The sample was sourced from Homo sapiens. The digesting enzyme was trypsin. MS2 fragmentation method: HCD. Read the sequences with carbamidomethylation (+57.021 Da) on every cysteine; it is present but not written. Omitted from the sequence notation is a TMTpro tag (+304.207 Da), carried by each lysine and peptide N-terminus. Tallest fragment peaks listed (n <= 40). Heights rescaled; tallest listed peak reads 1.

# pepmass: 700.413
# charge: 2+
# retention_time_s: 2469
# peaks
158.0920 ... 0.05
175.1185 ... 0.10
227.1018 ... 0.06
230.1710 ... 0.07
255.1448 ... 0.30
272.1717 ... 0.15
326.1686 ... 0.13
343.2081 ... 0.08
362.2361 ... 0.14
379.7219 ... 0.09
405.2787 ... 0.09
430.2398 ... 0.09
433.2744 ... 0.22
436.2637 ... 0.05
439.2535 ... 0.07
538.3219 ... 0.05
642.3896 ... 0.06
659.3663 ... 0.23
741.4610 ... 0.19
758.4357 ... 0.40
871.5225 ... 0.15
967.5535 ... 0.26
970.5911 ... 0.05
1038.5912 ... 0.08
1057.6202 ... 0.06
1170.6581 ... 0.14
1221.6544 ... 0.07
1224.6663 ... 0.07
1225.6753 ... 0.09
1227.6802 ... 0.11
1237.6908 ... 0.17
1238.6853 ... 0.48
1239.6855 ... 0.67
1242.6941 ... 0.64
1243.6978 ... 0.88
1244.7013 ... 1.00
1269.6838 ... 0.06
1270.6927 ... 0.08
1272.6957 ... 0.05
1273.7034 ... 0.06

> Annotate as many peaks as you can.
  175.1185 y1
  272.1717 y2
  343.2081 y3
  430.2398 y4
  642.3896 y6
  741.4610 y7
  967.5535 y9
  1038.5912 y10
  362.2361 b1
  433.2744 b2
  659.3663 b4
  758.4357 b5
  871.5225 b6
  970.5911 b7
  1057.6202 b8
  158.0920 y1-NH3
  255.1448 y2-NH3
  405.2787 a2
  326.1686 int. PEV
  439.2535 int. PEVL
  538.3219 int. PEVLV

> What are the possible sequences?
1. GAPEVLVSAPR (99%)

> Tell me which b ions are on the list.
b1, b2, b4, b5, b6, b7 and b8.

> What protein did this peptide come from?
Protein O-glucosyltransferase 3 (POGLUT3, Q7Z4H8), residues 21 to 31.